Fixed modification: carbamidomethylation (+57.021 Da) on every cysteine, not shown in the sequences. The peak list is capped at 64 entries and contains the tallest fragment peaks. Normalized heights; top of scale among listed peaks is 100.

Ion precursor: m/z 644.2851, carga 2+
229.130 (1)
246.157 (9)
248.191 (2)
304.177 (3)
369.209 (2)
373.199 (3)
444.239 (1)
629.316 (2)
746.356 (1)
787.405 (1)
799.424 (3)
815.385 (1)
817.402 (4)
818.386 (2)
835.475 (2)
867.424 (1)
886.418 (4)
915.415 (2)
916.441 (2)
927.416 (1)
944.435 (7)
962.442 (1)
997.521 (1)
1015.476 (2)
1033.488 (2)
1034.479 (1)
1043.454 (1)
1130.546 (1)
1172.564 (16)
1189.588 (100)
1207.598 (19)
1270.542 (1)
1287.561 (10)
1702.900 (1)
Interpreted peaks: 229.130: y2-17, 246.157: y2, 304.177: b2, 373.199: b3-98, 444.239: b4-98, 629.316: b6-98, 746.356: y6, 815.385: b7-98, 817.402: y7, 886.418: y8-98, 944.435: b8-98, 1015.476: b9-98, 1033.488: y9-98, 1287.561: p
Call: RFS(+79.97)AGQWEAR
Estimated confidence: 0.99
Modifications: phosphorylation on S3
Calculated mass: 1286.5557 Da
Error: -0.1 ppm
Intensity explained: 23%
Cleavages seen: 4 of 9
Organism: Homo sapiens
Measured neutral mass: 1286.556 Da

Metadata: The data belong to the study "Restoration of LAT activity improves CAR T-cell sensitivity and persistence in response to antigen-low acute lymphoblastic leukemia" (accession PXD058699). The sample material stems from Homo sapiens. Proteins were proteolysed with trypsin. Instrument: Q Exactive HF-X. Charge deconvolution was applied to those fragments whose charge was readable.